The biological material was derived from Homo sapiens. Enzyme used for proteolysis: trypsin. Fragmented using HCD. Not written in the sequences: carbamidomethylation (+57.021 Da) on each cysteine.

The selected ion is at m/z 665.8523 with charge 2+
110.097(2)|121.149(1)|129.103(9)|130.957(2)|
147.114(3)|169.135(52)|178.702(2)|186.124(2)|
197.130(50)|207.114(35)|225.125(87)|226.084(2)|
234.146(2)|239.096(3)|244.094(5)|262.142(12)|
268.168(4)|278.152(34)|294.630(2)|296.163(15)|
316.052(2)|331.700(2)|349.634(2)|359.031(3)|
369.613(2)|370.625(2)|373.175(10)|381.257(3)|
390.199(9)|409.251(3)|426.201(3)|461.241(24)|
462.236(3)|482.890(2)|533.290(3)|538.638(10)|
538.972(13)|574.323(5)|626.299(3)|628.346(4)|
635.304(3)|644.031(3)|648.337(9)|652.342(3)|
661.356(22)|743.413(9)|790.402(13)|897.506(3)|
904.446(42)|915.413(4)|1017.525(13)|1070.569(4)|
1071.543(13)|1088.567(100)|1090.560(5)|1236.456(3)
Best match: [Acetyl]-LSALNESLAQDK
Confidence: 0.99
Also possible: nothing close
Modified residues: acetylation on the N-terminus
Explained intensity: 58%
Backbone bonds with an ion: 10 of 11
Identified fragments:
mz,ion
1088.567,y10
225.125,b2-H2O
904.446,y8
461.241,y4
661.356,y6
296.163,b3-H2O
1071.543,y10-NH3
790.402,y7
1017.525,y9
262.142,y2
373.175,y3-NH3
390.199,y3
129.103,y1-H2O
244.094,internal-NE
574.323,y5
1070.569,y10-H2O
409.251,b4-H2O
147.114,y1
652.342,b6-H2O
226.084,internal-NE-H2O